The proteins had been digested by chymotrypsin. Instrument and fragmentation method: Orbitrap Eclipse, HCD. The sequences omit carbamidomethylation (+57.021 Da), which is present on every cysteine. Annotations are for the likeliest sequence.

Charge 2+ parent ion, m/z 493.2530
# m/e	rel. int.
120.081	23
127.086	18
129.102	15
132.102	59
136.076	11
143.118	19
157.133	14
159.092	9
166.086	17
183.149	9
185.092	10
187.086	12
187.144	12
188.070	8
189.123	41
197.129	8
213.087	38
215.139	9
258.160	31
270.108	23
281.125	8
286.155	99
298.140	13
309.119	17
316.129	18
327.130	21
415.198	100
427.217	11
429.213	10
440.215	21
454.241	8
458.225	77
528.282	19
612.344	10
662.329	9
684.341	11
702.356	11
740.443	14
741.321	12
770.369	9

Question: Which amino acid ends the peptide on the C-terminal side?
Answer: Leucine or isoleucine (L/I).

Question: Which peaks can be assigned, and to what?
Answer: y1 at 132.102 | immonium W at 159.092 | PD-CO internal at 185.092 | y2 at 189.123 | PD internal at 213.087 | a2 at 258.160 | PDG internal at 270.108 | b2 at 286.155 | WE internal at 316.129 | PDGG internal at 327.130 | b3 at 415.198 | WEI internal at 429.213 | y5-H2O at 440.215 | y5 at 458.225 | b4 at 528.282

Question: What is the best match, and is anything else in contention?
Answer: VWEIPDGGL
Confidence: very high
Other possibilities: none found

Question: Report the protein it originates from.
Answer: Coronin-1A (CORO1A, P31146), residues 108 to 116.

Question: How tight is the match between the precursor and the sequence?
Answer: Calculated m/z 493.2531 implies an error of -0.2 ppm.